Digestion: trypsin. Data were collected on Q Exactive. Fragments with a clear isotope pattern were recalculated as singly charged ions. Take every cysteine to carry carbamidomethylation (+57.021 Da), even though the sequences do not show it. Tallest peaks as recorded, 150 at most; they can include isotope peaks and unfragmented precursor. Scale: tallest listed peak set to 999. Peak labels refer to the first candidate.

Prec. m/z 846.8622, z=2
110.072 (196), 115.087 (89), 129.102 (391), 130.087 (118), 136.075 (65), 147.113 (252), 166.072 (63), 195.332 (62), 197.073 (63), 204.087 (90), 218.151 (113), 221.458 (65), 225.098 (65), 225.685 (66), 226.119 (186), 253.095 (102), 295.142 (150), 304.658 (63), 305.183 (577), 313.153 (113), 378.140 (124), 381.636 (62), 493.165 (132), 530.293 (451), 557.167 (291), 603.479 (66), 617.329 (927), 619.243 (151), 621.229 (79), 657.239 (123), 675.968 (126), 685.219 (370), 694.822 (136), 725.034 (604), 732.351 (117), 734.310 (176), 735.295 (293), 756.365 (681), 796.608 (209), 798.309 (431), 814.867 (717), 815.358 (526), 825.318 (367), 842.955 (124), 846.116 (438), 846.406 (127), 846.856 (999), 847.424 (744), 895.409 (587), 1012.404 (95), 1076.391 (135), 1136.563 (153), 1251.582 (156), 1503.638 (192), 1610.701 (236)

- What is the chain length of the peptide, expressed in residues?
  The peptide has 14 residues.

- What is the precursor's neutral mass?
  It is 1691.710 Da, since (m/z − 1.00728) × 2 gives that value.

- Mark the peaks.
  H immonium at 110.072, y1-H2O at 129.102, y1-NH3 at 130.087, Y immonium at 136.075, y1 at 147.113, y2 at 218.151, internal DH-CO at 225.098, internal PQ at 226.119, internal DH at 253.095, internal SPQ-H2O at 295.142, y3 at 305.183, internal SPQ at 313.153, b3-CH4SO at 378.140, b4-CH4SO at 493.165, y5 at 530.293, b4 at 557.167, y6 at 617.329, b5-CH4SO at 621.229, b5 at 685.219, y12^2 at 694.822, y7 at 732.351, b6-CH4SO at 734.310, b6 at 798.309, precursor-CH4SO^2 at 814.867, precursor^2 at 846.856, y8 at 895.409, b8-CH4SO at 1012.404, b8 at 1076.391, y10 at 1136.563, y11 at 1251.582

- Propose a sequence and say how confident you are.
  (ac)-M(ox)DHDQLYDSPQSAK, 99%

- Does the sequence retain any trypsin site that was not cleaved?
  Missed cleavages: none.

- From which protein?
  ADP/ATP translocase (Tb07.5F10.810, Q57UM4), residues 1 to 14.